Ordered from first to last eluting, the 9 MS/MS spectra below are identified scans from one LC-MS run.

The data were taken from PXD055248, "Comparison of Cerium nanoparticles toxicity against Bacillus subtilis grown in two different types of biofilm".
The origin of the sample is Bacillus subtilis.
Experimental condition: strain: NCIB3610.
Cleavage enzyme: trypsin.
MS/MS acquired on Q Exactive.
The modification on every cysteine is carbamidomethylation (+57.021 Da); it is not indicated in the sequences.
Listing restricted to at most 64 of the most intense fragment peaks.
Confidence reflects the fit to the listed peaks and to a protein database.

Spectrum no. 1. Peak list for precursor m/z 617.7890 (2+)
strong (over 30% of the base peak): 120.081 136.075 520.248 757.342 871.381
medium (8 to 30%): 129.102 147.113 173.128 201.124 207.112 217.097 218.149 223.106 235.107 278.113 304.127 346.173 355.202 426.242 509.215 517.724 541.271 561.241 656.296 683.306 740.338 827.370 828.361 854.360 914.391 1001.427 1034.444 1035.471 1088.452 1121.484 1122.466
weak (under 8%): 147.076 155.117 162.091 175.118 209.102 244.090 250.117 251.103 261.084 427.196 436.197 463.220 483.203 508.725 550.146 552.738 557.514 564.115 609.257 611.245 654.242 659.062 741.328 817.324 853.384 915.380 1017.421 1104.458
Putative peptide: LSYNTDDAHAK [99%]
Mass error: +0.7 ppm; Intensity explained: 59%; Source protein: Oligopeptide-binding protein OppA (oppA, P24141); Order not shown by the fragments: none
Peak identities: 129.102 -> y(1)-H2O, 136.075 -> imm Y, 147.113 -> y(1), 173.128 -> a(2), 201.124 -> b(2), 209.102 -> internal AH, 218.149 -> y(2), 223.106 -> internal SY-CO, 250.117 -> internal YN-CO, 251.103 -> internal SY, 278.113 -> internal YN, 346.173 -> b(3)-H2O, 355.202 -> y(3), 426.242 -> y(4), 427.196 -> y(8)-H2O(2+), 436.197 -> y(8)(2+), 508.725 -> y(9)-H2O(2+), 509.215 -> b(9)(2+), 517.724 -> y(9)(2+), 541.271 -> y(5), 552.738 -> y(10)-NH3(2+), 561.241 -> y(10)(2+), 656.296 -> y(6), 757.342 -> y(7), 853.384 -> y(8)-H2O, 854.360 -> y(8)-NH3, 871.381 -> y(8), 1017.421 -> b(9), 1034.444 -> y(9), 1088.452 -> b(10), 1104.458 -> y(10)-NH3, 1121.484 -> y(10)
Apparently also in the isolation window: FSSSSGYGGGSSR/2 at m/z 618.27, with 175.118 -> y(1), 235.107 -> b(2), 463.220 -> y(5), 520.248 -> y(6), 683.306 -> y(7), 914.391 -> y(10), 1001.427 -> y(11)

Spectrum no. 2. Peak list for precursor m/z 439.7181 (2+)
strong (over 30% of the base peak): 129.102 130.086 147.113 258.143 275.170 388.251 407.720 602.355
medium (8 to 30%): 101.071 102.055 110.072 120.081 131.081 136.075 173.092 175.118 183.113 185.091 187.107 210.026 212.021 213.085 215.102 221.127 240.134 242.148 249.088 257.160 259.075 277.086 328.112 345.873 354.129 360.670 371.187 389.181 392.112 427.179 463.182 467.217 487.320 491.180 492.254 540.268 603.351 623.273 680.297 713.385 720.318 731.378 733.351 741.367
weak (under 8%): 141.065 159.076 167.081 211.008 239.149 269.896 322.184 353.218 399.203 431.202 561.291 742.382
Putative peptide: M(ox)EDVLQK [99%]
Mass error: +0.1 ppm; Intensity explained: 60%; Source protein: Manganese-binding lipoprotein MntA (mntA, O34385); Order not shown by the fragments: M1-E2
Peak identities: 101.071 -> imm Q, 102.055 -> imm E, 129.102 -> y(1)-H2O, 130.086 -> y(1)-NH3, 147.113 -> y(1), 213.085 -> b(2)-CH4SO, 249.088 -> a(2), 257.160 -> y(2)-H2O, 258.143 -> y(2)-NH3, 259.075 -> b(2)-H2O, 275.170 -> y(2), 277.086 -> b(2), 328.112 -> b(3)-CH4SO, 388.251 -> y(3), 392.112 -> b(3), 407.720 -> precursor-CH4SO(2+), 427.179 -> b(4)-CH4SO, 431.202 -> precursor-NH3(2+), 463.182 -> a(4), 487.320 -> y(4), 491.180 -> b(4), 540.268 -> b(5)-CH4SO, 602.355 -> y(5), 713.385 -> y(6)-H2O

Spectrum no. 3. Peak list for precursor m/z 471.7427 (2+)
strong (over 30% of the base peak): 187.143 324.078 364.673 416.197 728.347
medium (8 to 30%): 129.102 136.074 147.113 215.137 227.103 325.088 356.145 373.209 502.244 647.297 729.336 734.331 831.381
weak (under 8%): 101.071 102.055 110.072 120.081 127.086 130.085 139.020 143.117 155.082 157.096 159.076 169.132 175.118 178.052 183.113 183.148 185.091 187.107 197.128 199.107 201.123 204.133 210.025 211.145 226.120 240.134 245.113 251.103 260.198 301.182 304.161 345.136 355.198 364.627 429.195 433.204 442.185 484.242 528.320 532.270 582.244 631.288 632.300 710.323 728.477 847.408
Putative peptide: TLPEEPEK [99%]
Mass error: +0.3 ppm; Intensity explained: 55%; Source protein: Para-nitrobenzyl esterase (pnbA, P37967); Order not shown by the fragments: T1-L2, P6-E7
Peak identities: 102.055 -> imm E, 129.102 -> y(1)-H2O, 130.085 -> y(1)-NH3, 147.113 -> y(1), 187.143 -> a(2), 197.128 -> b(2)-H2O, 199.107 -> internal PE-CO, 215.137 -> b(2), 227.103 -> internal PE, 355.198 -> y(3)-H2O, 356.145 -> internal PEE, 364.673 -> y(6)(2+), 373.209 -> y(3), 484.242 -> y(4)-H2O, 502.244 -> y(4), 631.288 -> y(5), 710.323 -> y(6)-H2O, 728.347 -> y(6)
Apparently also in the isolation window: LPSDVEER/2 at m/z 472.74, with 175.118 -> y(1), 211.145 -> b(2), 304.161 -> y(2), 433.204 -> y(3), 532.270 -> y(4), 647.297 -> y(5), 734.331 -> y(6), 831.381 -> y(7)

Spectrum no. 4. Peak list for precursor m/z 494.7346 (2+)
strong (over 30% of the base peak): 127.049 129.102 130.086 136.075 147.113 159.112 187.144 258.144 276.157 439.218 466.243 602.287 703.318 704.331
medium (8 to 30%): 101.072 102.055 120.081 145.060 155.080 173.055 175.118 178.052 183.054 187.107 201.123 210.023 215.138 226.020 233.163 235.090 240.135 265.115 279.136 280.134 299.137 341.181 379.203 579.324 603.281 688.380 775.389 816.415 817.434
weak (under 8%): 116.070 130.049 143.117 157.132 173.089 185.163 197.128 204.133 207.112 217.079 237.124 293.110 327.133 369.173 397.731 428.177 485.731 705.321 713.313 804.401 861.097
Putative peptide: GDLTYYEK [99%]
Mass error: -0.3 ppm; Intensity explained: 47%; Source protein: Aminopeptidase YwaD (ywaD, P25152); Order not shown by the fragments: G1-D2
Peak identities: 102.055 -> imm E, 129.102 -> y(1)-H2O, 130.086 -> y(1)-NH3, 136.075 -> imm Y, 145.060 -> a(2), 147.113 -> y(1), 173.055 -> b(2), 258.144 -> a(3), 276.157 -> y(2), 369.173 -> b(4)-H2O, 439.218 -> y(3), 485.731 -> precursor-H2O(2+), 602.287 -> y(4), 703.318 -> y(5), 713.313 -> b(6), 816.415 -> y(6)

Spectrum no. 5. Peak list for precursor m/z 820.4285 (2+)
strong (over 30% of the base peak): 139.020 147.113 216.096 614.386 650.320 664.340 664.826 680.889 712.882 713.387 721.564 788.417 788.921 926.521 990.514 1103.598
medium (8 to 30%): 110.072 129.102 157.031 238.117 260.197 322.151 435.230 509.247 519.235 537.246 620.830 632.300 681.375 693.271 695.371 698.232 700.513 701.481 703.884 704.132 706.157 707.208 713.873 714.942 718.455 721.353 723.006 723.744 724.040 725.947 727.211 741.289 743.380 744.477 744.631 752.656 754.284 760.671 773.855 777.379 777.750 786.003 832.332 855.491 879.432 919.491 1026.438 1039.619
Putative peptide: TNPSHIAASM(ox)PGTVIK [99%]
Mass error: +1.5 ppm; Intensity explained: 46%; Source protein: Pyruvate carboxylase (pyc, Q9KWU4); Order not shown by the fragments: T1-N2, P3-S4, A8-S9, P11-V14
Peak identities: 110.072 -> imm H, 129.102 -> y(1)-H2O, 147.113 -> y(1), 216.096 -> b(2), 260.197 -> y(2), 322.151 -> internal PSH, 509.247 -> a(5), 519.235 -> b(5)-H2O, 537.246 -> b(5), 614.386 -> y(6), 620.830 -> y(12)(2+), 632.300 -> b(13)-H2O(2+), 650.320 -> b(6), 703.884 -> y(14)-H2O(2+), 712.882 -> y(14)(2+), 713.387 -> y(14)(2+) 13C, 721.353 -> b(7), 855.491 -> y(9)-CH4SO, 879.432 -> b(9), 919.491 -> y(9), 990.514 -> y(10), 1039.619 -> y(11)-CH4SO, 1103.598 -> y(11)

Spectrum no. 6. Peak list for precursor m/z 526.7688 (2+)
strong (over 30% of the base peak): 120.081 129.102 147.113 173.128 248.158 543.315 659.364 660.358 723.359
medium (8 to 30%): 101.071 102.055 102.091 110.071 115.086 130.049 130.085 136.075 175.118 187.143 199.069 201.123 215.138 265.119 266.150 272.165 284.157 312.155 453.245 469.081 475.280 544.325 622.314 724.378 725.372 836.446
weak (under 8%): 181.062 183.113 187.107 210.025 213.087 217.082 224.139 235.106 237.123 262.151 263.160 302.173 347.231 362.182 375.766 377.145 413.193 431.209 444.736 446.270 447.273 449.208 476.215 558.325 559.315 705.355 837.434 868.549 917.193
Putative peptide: (ac)-SSLTM(ox)QVTK [99%]
Mass error: +1.0 ppm; Intensity explained: 45%; Source protein: Putative aldehyde dehydrogenase DhaS (dhaS, O34660); Order not shown by the fragments: none
Peak identities: 101.071 -> imm Q, 102.055 -> a(1), 129.102 -> y(1)-H2O, 130.049 -> b(1), 130.085 -> y(1)-NH3, 147.113 -> y(1), 199.069 -> b(2)-H2O, 217.082 -> b(2), 248.158 -> y(2), 302.173 -> a(3), 312.155 -> b(3)-H2O, 347.231 -> y(3), 362.182 -> y(6)(2+), 377.145 -> internal TM(ox)Q, 413.193 -> b(4)-H2O, 431.209 -> b(4), 453.245 -> y(8)-H2O(2+), 475.280 -> y(4), 476.215 -> internal TM(ox)QV, 622.314 -> y(5), 659.364 -> y(6)-CH4SO, 705.355 -> y(6)-H2O, 723.359 -> y(6), 836.446 -> y(7)

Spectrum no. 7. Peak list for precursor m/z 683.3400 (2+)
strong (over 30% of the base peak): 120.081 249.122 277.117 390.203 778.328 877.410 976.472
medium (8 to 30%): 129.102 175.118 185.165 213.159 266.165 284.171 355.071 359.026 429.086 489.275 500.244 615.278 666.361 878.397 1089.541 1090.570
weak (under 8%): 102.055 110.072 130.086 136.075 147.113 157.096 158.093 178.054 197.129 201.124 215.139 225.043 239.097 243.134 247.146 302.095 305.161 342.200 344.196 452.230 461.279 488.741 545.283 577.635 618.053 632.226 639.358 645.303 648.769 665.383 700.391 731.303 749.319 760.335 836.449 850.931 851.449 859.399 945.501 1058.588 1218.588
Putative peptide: FELVVYDSEHK [99%]
Mass error: +3.1 ppm; Intensity explained: 74%; Source protein: Intracellular proteinase inhibitor (ipi, P39804); Order not shown by the fragments: S8-E9
Peak identities: 102.055 -> imm E, 110.072 -> imm H, 120.081 -> imm F, 129.102 -> y(1)-H2O, 130.086 -> y(1)-NH3, 136.075 -> imm Y, 147.113 -> y(1), 185.165 -> internal LV-CO, 213.159 -> internal LV, 215.139 -> internal EL-CO, 243.134 -> internal EL, 249.122 -> a(2), 277.117 -> b(2), 284.171 -> y(2), 342.200 -> internal ELV, 390.203 -> b(3), 461.279 -> a(4), 488.741 -> y(8)(2+), 489.275 -> b(4), 500.244 -> y(4), 545.283 -> y(9)(2+), 615.278 -> y(5), 760.335 -> y(6)-H2O, 778.328 -> y(6), 859.399 -> y(7)-H2O, 877.410 -> y(7), 976.472 -> y(8), 1089.541 -> y(9), 1218.588 -> y(10)

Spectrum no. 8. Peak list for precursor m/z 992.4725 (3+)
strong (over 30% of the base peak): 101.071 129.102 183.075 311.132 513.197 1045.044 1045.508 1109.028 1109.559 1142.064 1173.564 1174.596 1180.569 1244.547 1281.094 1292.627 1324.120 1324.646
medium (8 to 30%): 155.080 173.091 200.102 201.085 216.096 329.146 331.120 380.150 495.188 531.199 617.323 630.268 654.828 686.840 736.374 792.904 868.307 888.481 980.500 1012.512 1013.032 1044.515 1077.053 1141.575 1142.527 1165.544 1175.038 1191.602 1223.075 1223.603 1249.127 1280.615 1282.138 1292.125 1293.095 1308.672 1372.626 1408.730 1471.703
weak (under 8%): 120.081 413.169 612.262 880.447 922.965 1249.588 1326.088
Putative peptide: EAQSDVEEGADFLIVKPSLSYM(ox)DIM(ox)R [90%]
Mass error: +0.6 ppm; Intensity explained: 51%; Source protein: Delta-aminolevulinic acid dehydratase (hemB, P30950); Order not shown by the fragments: E1-A2, G9-A10, F12-L13, P17-R26
Peak identities: 101.071 -> imm Q, 120.081 -> imm F, 173.091 -> a(2), 183.075 -> b(2)-H2O, 201.085 -> b(2), 311.132 -> b(3)-H2O, 329.146 -> b(3), 331.120 -> internal QSD, 513.197 -> b(5)-H2O, 531.199 -> b(5), 612.262 -> b(6)-H2O, 630.268 -> b(6), 654.828 -> y(11)-CH4SO(2+), 686.840 -> y(11)(2+), 736.374 -> y(12)(2+), 792.904 -> y(13)(2+), 922.965 -> y(15)(2+), 980.500 -> y(16)(2+), 1044.515 -> y(18)(2+), 1109.028 -> y(19)(2+), 1173.564 -> y(20)(2+), 1223.075 -> y(21)(2+), 1244.547 -> y(10), 1280.615 -> y(22)(2+), 1292.125 -> y(23)-CH4SO(2+), 1292.627 -> y(23)-CH4SO(2+) 13C, 1324.120 -> y(23)(2+), 1372.626 -> y(11), 1471.703 -> y(12)

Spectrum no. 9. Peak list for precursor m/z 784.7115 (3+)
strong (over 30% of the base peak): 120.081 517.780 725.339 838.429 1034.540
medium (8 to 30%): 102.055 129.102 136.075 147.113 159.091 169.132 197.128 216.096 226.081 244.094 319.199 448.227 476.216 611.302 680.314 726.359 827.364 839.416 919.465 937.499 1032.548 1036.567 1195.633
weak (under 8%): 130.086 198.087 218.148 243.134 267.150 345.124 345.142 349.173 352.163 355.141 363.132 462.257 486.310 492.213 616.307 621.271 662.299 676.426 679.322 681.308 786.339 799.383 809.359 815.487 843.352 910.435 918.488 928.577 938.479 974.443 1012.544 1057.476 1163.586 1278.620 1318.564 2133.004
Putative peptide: AGSM(ox)IGFFFTNEPVINYETAK [99%]
Mass error: -0.7 ppm; Intensity explained: 74%; Source protein: Glutamate-1-semialdehyde 2,1-aminomutase (hemL, P30949); Order not shown by the fragments: A1-S3, T10-N11, Y17-E18
Peak identities: 102.055 -> imm E, 120.081 -> imm F, 129.102 -> y(1)-H2O, 130.086 -> y(1)-NH3, 136.075 -> imm Y, 147.113 -> y(1), 169.132 -> internal PV-CO, 197.128 -> internal PV, 198.087 -> b(3)-H2O, 216.096 -> b(3), 218.148 -> y(2), 226.081 -> internal NE-H2O, 244.094 -> internal NE, 319.199 -> y(3), 345.124 -> b(4)-H2O, 345.142 -> internal TNE, 352.163 -> internal GFF, 363.132 -> b(4), 476.216 -> b(5), 517.780 -> y(9)(2+), 611.302 -> y(5), 616.307 -> b(7)-CH4SO, 662.299 -> b(7)-H2O, 680.314 -> b(7), 725.339 -> y(6), 799.383 -> a(8), 809.359 -> b(8)-H2O, 827.364 -> b(8), 838.429 -> y(7), 910.435 -> y(15)(2+), 937.499 -> y(8), 974.443 -> b(9), 1034.540 -> y(9), 1057.476 -> b(10)-H2O, 1163.586 -> y(10), 1318.564 -> b(12)